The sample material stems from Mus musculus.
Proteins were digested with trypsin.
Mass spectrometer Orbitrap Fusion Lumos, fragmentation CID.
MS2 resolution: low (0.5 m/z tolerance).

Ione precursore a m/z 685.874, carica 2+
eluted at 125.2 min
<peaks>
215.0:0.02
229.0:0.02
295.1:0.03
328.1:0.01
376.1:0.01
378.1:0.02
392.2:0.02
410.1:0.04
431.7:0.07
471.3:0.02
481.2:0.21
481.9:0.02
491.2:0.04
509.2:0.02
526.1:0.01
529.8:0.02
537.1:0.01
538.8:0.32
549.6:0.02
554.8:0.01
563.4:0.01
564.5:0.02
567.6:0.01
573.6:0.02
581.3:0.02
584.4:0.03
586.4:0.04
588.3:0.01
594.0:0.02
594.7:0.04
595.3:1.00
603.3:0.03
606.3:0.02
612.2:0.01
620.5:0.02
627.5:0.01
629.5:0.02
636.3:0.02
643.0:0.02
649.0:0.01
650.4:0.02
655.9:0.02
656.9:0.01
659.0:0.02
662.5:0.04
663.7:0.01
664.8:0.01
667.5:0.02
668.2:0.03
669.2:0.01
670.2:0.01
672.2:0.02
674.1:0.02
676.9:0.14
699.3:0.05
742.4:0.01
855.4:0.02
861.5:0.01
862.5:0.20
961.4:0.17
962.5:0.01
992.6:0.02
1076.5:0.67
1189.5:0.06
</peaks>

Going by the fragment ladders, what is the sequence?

The precursor at m/z 685.874 with charge 2+ has a neutral mass of 1369.733 Da.

y ions, from the C-terminus, starting at water plus a proton (19.018):
y2 295.1: +276.1 = a gap, perhaps E + F, or E + M(+15.99), or L/I + Y
y3 410.1: +115.0 = D
y5 672.2: +262.1 = a gap, perhaps D + F, or D + M(+15.99), or M + M, or V + Y
Beyond the last y ion, up to the whole peptide (MH+): 698.5 = residues not identified by this step

b ladder as read from the N-terminus, with a proton (1.007) as the base:
b? 584.4: +583.4 = residues not identified by this step
b? 699.3: +114.9 = D
b? 862.5: +163.2 = Y
b? 961.4: +98.9 = V
b? 1076.5: +115.1 = D
b? 1189.5: +113.0 = L/I
From the last b ion to the whole peptide (MH+, less water): 163.2 = Y

These singly charged ions give only part of the sequence: <gap 583.4>DYVDLY. Any L could be I.

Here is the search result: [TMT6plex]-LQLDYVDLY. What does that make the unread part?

[TMT6plex]-LQL accounts for the 583.4 gap (calc. 583.390).
Whole peptide: calculated 1369.733 Da, measured 1369.733.

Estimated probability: 99%
Explained peaks: 295.1 = y(2); 410.1 = y(3); 491.2 = y(4)-H2O; 584.4 = b(3); 672.2 = y(5); 676.9 = p-H2O 2+; 699.3 = b(4); 862.5 = b(5); 961.4 = b(6); 962.5 = b(6) iso1; 1076.5 = b(7); 1189.5 = b(8)